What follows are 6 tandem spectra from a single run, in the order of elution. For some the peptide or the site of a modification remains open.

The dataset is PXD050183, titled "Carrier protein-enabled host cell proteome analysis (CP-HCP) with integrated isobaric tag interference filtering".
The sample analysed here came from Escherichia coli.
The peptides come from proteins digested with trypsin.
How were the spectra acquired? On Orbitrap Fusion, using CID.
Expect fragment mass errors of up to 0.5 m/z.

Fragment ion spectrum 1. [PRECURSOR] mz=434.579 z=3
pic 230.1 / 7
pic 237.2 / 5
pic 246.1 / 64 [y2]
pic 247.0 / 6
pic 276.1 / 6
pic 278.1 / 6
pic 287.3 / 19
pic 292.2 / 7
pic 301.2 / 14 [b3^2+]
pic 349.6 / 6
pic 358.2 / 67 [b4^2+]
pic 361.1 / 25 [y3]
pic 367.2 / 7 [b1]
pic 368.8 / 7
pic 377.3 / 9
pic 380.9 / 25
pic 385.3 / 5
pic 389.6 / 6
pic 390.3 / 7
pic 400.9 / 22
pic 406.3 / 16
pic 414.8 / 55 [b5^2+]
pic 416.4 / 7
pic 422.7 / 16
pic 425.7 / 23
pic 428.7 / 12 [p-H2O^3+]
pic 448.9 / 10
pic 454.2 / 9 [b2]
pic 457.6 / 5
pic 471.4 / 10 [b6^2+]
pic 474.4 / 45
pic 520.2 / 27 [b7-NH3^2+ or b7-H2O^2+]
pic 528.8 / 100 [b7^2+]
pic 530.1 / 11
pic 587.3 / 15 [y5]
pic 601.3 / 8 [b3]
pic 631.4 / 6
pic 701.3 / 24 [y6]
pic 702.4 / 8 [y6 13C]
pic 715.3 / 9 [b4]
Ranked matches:
1) (tmt)-HSFNLLDAR - 99%
Protein's organism: Escherichia coli; Cleavage: one end was not made by the enzyme

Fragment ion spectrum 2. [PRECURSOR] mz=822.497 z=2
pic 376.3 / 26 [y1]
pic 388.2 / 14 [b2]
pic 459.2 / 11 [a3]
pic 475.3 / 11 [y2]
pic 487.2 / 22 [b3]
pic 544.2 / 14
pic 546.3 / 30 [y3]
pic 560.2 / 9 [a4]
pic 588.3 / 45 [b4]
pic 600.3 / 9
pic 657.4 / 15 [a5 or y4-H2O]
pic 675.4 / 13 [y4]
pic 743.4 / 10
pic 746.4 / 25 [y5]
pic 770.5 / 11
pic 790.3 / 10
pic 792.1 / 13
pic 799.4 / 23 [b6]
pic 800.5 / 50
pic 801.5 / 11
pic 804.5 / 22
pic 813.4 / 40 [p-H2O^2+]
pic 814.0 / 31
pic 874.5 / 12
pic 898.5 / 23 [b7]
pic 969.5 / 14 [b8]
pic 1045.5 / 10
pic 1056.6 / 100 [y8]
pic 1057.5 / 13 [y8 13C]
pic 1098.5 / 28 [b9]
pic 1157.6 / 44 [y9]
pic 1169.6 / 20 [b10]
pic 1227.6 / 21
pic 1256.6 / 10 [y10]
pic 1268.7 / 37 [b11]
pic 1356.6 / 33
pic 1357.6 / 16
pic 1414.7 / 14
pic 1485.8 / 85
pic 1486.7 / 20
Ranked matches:
1) (tmt)-GTVTPNVAEAVK(tmt) - 99%
Protein's organism: Escherichia coli; Cleavage: one end was not made by the enzyme

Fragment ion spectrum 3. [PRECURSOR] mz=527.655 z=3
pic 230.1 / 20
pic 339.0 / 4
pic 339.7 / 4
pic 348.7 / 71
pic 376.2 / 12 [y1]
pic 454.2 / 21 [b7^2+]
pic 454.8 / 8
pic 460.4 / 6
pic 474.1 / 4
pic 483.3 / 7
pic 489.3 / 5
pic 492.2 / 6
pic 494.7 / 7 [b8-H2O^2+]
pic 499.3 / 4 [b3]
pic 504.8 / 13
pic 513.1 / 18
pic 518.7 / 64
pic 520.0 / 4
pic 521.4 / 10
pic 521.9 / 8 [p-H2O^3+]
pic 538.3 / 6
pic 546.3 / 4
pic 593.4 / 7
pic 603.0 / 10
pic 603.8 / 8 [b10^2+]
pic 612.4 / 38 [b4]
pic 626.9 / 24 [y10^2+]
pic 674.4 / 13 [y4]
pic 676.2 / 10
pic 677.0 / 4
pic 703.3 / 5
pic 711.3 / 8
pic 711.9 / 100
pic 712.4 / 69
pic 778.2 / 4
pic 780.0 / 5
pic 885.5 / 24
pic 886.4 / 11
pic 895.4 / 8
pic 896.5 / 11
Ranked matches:
1) (tmt)-VGLLTGDVAQK(tmt) plus a sodium ion in place of a proton (+21.982 Da), site not determined - 40%
2) anything else - 60%

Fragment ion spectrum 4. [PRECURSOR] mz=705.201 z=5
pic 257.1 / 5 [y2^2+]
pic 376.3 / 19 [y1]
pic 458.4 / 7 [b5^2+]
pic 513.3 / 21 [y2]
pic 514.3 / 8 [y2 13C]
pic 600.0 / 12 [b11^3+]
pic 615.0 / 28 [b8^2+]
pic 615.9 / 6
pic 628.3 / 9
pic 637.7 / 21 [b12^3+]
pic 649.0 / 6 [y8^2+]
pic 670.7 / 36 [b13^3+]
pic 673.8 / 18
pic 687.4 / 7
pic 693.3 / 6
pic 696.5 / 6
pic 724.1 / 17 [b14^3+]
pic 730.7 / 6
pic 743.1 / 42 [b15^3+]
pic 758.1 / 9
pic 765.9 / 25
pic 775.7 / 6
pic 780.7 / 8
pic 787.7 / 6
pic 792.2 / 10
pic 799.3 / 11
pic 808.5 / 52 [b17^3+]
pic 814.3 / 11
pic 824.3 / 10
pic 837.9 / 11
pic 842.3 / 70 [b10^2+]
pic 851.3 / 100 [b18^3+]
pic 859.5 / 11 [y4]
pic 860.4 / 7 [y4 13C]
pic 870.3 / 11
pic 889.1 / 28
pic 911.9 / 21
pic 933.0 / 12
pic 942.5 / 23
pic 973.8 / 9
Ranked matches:
1) (tmt)-EAAGK(tmt)PTDK(tmt)PNLVC(cam)GPVQIC(cam)WHK(tmt) - 99%
Cleavage: one end was not made by the enzyme

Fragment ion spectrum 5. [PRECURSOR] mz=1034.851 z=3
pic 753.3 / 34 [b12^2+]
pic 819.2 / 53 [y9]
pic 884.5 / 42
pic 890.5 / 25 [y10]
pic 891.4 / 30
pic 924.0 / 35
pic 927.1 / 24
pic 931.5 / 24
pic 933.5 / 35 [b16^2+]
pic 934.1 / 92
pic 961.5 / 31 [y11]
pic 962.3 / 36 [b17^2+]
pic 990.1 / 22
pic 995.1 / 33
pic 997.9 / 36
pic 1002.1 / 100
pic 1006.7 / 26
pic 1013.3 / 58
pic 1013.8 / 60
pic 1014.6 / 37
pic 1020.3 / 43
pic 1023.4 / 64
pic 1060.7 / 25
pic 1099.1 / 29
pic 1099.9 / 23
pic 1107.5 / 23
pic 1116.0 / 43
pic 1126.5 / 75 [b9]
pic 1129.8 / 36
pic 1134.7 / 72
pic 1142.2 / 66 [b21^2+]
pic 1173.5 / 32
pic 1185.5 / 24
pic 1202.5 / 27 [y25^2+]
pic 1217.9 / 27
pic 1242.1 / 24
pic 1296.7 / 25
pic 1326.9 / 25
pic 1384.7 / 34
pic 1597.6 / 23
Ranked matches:
1) (tmt)-GNPTVEAEVHLEGGFVGM(ox)AAAPSGASTGSR via the M+1 peak - 90%
Protein's organism: Escherichia coli

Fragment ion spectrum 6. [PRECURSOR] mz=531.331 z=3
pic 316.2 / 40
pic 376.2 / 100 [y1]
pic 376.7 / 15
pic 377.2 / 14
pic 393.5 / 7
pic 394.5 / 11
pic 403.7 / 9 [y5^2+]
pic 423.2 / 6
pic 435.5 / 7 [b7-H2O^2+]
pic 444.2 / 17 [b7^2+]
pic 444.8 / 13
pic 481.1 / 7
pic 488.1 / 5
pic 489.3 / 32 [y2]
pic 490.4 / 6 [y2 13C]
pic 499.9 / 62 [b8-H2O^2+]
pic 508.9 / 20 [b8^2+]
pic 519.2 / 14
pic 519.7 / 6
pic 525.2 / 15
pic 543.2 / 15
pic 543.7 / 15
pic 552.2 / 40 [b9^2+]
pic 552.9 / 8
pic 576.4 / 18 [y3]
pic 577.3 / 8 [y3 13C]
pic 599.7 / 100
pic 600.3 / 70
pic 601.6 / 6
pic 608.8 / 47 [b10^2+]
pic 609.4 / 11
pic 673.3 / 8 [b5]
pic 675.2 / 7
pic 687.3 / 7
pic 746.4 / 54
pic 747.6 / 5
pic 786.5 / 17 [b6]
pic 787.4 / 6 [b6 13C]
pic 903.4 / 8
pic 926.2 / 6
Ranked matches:
1) (tmt)-STLAAITESLK(tmt) - 99%
Protein's organism: Escherichia coli; Cleavage: one end was not made by the enzyme